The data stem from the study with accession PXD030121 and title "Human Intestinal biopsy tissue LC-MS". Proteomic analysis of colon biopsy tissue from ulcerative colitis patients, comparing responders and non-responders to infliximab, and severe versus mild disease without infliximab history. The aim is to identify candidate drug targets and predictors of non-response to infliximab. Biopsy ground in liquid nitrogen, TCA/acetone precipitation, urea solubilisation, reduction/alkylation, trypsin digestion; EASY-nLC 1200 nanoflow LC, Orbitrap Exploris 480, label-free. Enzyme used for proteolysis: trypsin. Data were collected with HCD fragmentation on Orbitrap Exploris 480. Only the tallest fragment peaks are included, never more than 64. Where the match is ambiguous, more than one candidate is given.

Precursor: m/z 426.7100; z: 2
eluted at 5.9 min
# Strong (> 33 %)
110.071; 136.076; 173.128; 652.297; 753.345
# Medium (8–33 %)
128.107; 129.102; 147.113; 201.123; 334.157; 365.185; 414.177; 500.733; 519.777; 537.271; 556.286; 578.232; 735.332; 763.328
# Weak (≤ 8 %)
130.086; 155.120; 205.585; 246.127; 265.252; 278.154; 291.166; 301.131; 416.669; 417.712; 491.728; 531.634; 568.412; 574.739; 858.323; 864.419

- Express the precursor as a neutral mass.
  851.405 Da, which is the difference m/z − 1.00728 multiplied by 2.

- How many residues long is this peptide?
  Residues: 8.

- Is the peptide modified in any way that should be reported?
  No, nothing to report.

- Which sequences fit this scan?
  VTDTASMK, 99%

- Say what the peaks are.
  y1-H2O	129.102
y1-NH3	130.086
y1	147.113
a2	173.128
b2	201.123
y2	278.154
y3	365.185
y5	537.271
y6	652.297
y7-H2O	735.332
y7	753.345